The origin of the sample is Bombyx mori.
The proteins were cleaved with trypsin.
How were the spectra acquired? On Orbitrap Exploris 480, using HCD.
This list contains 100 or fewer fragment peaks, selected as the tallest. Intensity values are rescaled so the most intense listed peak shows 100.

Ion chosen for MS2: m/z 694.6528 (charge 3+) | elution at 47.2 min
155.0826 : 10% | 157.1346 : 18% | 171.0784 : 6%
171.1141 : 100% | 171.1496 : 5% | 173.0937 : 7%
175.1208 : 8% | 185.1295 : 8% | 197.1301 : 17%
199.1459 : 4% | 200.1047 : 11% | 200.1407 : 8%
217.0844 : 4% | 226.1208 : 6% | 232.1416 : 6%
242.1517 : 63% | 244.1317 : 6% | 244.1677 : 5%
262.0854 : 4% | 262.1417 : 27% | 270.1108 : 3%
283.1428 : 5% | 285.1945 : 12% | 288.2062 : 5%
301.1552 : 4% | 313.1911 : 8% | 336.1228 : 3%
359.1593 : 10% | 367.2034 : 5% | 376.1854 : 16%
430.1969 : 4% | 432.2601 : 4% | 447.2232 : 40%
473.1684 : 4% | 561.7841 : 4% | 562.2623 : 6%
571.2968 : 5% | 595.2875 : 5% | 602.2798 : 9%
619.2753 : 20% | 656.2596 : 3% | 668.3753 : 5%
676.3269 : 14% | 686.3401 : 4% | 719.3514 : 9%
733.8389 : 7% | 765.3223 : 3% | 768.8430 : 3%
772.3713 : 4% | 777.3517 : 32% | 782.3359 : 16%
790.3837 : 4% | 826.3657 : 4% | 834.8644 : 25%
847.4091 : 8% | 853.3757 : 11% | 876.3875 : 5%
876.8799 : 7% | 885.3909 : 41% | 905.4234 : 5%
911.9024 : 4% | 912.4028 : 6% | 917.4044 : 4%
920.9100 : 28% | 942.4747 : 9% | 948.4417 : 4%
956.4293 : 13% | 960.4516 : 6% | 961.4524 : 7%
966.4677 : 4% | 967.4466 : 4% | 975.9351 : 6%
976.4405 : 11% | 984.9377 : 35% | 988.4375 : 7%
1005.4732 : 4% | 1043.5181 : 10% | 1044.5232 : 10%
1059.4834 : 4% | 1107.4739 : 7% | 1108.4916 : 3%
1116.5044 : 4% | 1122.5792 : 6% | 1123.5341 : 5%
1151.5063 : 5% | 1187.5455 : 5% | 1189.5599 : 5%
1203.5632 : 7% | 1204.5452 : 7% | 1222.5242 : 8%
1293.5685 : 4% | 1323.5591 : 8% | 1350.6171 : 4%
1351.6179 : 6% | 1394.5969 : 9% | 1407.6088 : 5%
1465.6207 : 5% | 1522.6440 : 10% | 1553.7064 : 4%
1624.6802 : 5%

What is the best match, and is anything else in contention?
LGAATDSDNDRIAYGDANDK (very strong)

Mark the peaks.
y2 262.1417
y3 376.1854
y4 447.2232
y6 619.2753
y7 782.3359
y8 853.3757
y9 966.4677
y10^2 561.7841
y12^2 676.3269
y13^2 733.8389
y14 1553.7064
y14^2 777.3517
y15^2 834.8644
y16^2 885.3909
y17^2 920.9100
y18^2 956.4293
y19^2 984.9377
b2 171.1141
b3 242.1517
b4 313.1911
b11 1116.5044
y2-H2O 244.1317
y3-NH3 359.1593
y4-NH3 430.1969
y9-H2O 948.4417
y14-NH3^2 768.8430
y16-H2O^2 876.3875
y16-NH3^2 876.8799
y17-H2O^2 911.9024
y17-NH3^2 912.4028
y19-H2O^2 975.9351
a4 285.1945
int. AT-H2O 155.0826
int. IA-CO 157.1346
int. AT 173.0937
int. IA 185.1295
int. GAA 200.1047
int. TD 217.0844
int. GAAT 301.1552
int. YGD 336.1228
y19-H2O^2 iso1 976.4405